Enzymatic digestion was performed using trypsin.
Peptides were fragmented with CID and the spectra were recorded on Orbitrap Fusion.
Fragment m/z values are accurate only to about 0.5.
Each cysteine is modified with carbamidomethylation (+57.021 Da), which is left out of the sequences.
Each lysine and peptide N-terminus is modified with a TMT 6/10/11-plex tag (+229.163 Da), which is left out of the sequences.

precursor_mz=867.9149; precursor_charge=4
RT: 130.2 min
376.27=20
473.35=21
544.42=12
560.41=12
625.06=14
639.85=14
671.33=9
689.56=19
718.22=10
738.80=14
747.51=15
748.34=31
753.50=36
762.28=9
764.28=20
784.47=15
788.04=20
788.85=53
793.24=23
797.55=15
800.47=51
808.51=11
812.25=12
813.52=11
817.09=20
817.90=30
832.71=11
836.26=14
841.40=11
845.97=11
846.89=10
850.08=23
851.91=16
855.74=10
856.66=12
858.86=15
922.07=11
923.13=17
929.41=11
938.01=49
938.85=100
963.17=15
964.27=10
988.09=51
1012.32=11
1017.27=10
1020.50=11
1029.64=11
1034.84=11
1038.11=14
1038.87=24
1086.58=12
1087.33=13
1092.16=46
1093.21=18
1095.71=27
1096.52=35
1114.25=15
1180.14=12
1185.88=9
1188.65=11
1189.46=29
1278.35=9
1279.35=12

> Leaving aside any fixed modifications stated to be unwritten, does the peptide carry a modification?
No, nothing to report.

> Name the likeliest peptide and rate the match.
QAELEYEWDTVELQQEEQARPEYEAR 99%

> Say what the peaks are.
764.28 [y6], 560.41 [y9++ +QAR], 753.50 [y12++ +QEE], 938.85 [y15++ +ELQ], 988.09 [y16++ +V], 1189.46 [y19++ +WDT], 793.24 [y19+++], 836.26 [y20+++ +E], 671.33 [b4], 800.47 [b5 +E]

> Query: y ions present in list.
y6, y9, y12, y15, y16, y19 and y20.

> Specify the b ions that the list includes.
b4 and b5.

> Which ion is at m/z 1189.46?
m/z 1189.46 = y19++; the last 19 residues (WDTVELQQEEQARPEYEAR), charge 2+.